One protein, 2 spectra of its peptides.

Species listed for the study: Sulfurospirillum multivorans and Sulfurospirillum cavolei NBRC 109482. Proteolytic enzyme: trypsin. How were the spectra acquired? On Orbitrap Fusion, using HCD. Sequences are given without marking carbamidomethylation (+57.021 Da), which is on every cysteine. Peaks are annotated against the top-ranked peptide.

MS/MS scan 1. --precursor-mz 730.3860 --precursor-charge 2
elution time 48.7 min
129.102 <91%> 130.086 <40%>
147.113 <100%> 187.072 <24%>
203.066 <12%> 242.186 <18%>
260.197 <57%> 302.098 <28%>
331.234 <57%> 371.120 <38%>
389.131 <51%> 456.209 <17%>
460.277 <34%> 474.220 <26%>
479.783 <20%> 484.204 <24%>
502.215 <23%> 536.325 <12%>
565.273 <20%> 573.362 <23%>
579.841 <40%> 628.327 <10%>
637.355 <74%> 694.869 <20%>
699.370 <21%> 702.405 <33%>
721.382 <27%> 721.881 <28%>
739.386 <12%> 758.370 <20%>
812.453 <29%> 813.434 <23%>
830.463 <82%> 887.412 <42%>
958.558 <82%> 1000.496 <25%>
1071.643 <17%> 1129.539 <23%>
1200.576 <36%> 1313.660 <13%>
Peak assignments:
y1 147.11
y2 260.20
y3 331.23
y4 460.28
y5 573.36
y6 702.41
y7 830.46
y8 958.56
y8 2+ 479.78
y9 1071.64
y9 2+ 536.33
y10 2+ 579.84
y11 2+ 637.36
y12 2+ 694.87
b2 187.07
b3 302.10
b4 389.13
b5 502.22
b7 758.37
b8 887.41
b9 1000.50
b10 1129.54
b10 2+ 565.27
b11 1200.58
b12 1313.66
y1-H2O 129.10
y1-NH3 130.09
y2-H2O 242.19
y7-H2O 812.45
y7-NH3 813.43
b4-H2O 371.12
b5-H2O 484.20
a5 474.22
prec-H2O 2+ 721.38
prec-NH3 2+ 721.88
internal DS 203.07
Top candidate: ADDSLKQEIEALK
Confidence: almost certain, 99%

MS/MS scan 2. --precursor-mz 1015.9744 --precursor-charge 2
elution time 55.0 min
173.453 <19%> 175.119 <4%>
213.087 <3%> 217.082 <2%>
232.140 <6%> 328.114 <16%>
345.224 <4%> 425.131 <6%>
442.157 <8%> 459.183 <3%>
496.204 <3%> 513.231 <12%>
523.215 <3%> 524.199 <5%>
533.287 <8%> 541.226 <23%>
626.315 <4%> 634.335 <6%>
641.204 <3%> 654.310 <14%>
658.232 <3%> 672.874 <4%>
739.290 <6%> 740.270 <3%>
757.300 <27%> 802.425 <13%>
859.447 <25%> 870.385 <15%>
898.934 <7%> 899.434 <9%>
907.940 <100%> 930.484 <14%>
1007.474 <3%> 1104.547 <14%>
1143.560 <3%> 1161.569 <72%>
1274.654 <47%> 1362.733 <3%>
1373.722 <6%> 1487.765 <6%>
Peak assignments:
y1 175.12
y2 232.14
y3 345.22
y5 533.29
y6 634.34
y8 802.43
y9 859.45
y10 930.48
y12 1104.55
y13 1161.57
y14 1274.65
y15 1373.72
y16 1487.77
y19 2+ 907.94
b2 217.08
b6 658.23
b7 757.30
b8 870.39
y13-H2O 1143.56
y19-H2O 2+ 898.93
y19-NH3 2+ 899.43
b6-NH3 641.20
b7-H2O 739.29
b7-NH3 740.27
internal DP 213.09
internal DPN[Deamidated] 328.11
internal PN[Deamidated]DN 442.16
internal PN[Deamidated]DNV 541.23
internal PN[Deamidated]DNVI 654.31
Top candidate: TDPN[Deamidated]DNVIGSSAGPATGMLGR
Confidence: highly likely, 95%

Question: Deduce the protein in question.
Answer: DUF3373 domain-containing protein (SMUL_3260, A0AA86ARK4, Sulfurospirillum multivorans).

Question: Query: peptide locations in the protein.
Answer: ADDSLKQEIEALK (20-32), TDPNDNVIGSSAGPATGMLGR (353-373).

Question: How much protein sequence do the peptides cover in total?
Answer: 7% of the sequence (34 out of 493 residues).